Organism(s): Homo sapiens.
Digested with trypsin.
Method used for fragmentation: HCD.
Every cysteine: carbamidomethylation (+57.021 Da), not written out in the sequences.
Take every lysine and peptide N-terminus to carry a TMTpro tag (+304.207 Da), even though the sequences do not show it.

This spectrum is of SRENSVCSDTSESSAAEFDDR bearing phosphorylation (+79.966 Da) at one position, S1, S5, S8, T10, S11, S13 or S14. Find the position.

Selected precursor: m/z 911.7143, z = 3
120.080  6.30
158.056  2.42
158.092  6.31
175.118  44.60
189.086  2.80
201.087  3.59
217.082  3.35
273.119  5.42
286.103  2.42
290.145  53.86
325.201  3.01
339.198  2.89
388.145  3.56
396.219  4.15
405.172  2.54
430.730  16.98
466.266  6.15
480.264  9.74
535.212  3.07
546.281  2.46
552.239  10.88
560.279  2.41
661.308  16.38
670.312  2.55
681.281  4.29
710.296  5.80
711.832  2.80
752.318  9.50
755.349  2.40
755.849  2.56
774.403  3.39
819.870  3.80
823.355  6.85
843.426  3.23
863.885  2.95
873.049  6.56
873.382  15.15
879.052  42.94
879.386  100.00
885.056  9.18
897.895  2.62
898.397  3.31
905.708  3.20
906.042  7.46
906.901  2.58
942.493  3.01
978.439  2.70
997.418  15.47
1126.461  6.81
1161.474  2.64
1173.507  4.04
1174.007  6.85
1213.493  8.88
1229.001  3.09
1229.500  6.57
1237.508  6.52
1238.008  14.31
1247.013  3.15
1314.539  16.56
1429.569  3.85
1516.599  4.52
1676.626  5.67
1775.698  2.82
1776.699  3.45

The site of modification is S5; the peptide is SRENS[+79.9663]VCSDTSESSAAEFDDR. Evidence: y14 at 1516.599, y15 at 1676.626 and y16 at 1775.698. Fits S5. Does not fit S8. What is seen for b3++ at 339.198 and b4++ at 396.219 fits S5 and does not fit S1. The observation of b9++ at 710.296, y12 at 1314.539 and y15 at 1676.626 is consistent with S5 and inconsistent with T10.

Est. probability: 99%
Annotated peaks: immonium F = 120.080, y1-NH3 = 158.092, y1 = 175.118, int(TS) = 189.086, int(AE) = 201.087, int(DT) = 217.082, y2-NH3 = 273.119, y2 = 290.145, b3++ = 339.198, y3-NH3 = 388.145, b4++ = 396.219, y3 = 405.172, b5-H3PO4++ = 430.730, b6-H3PO4++ = 480.264, y4-NH3 = 535.212, y4 = 552.239, b7-H3PO4++ = 560.279, b9-H3PO4++ = 661.308, y5 = 681.281, b9++ = 710.296, b10-H3PO4++ = 711.832, y6 = 752.318, b11-H3PO4++ = 755.349, b11-H3PO4++ M+1 = 755.849, b4-NH3 = 774.403, b12-H3PO4++ = 819.870, y7 = 823.355, precursor-H3PO4+++ = 879.052, precursor-H3PO4+++ M+1 = 879.386, precursor-H2O+++ = 905.708, precursor-NH3+++ = 906.042, b14-H3PO4++ = 906.901, y9 = 997.418, y10 = 1126.461, b19-H3PO4++ = 1173.507, b19-H3PO4++ M+1 = 1174.007, y11 = 1213.493, y12 = 1314.539, y13 = 1429.569, y14 = 1516.599, y15 = 1676.626, y16 = 1775.698, y16 M+1 = 1776.699